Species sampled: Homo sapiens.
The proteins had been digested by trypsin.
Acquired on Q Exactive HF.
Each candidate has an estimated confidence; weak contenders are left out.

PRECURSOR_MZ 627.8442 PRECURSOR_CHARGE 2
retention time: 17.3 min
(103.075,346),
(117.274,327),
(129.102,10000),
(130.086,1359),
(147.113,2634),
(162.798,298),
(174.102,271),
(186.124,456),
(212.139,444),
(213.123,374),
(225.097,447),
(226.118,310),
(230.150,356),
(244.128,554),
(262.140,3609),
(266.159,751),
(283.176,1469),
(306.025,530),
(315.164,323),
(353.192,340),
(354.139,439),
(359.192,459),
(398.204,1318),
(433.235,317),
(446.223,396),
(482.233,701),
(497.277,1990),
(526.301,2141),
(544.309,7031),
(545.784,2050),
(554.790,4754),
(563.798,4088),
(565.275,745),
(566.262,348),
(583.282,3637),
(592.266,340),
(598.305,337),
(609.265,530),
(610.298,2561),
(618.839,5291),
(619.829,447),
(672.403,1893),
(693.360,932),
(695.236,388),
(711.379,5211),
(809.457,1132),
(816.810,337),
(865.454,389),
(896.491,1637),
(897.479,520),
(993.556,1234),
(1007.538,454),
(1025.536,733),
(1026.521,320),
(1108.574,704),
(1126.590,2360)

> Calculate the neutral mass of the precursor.
With 1.00728 as the proton mass, (m/z − 1.00728) × 2 = 1253.674 Da.

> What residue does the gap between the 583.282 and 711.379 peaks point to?
The gap is 128.097, which matches lysine (K), residue mass 128.095.

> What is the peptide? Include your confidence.
KTESHKPGKN(+0.98)K (almost certain)

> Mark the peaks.
y1 = 147.113 | y2 = 262.140 | y5 = 544.309 | y6 = 672.403 | y7 = 809.457 | y8 = 896.491 | y9 = 1025.536 | y10 = 1126.590 | y10²⁺ = 563.798 | b2 = 230.150 | b3 = 359.192 | b4 = 446.223 | b5 = 583.282 | b6 = 711.379 | b8 = 865.454 | b8²⁺ = 433.235 | b9 = 993.556 | b9²⁺ = 497.277 | b10 = 1108.574 | b10²⁺ = 554.790 | y1-H2O = 129.102 | y1-NH3 = 130.086 | y2-H2O = 244.128 | b2-H2O = 212.139 | b2-NH3 = 213.123 | b5-H2O = 565.275 | b5-NH3 = 566.262 | b6-H2O = 693.360 | b10-H2O²⁺ = 545.784 | parent-H2O²⁺ = 618.839 | GK internal = 186.124 | SH internal = 225.097 | HK internal = 266.159 | KPG internal = 283.176 | SHK internal = 353.192 | ESH internal = 354.139 | PGKN(+0.98) internal = 398.204 | ESHK internal = 482.233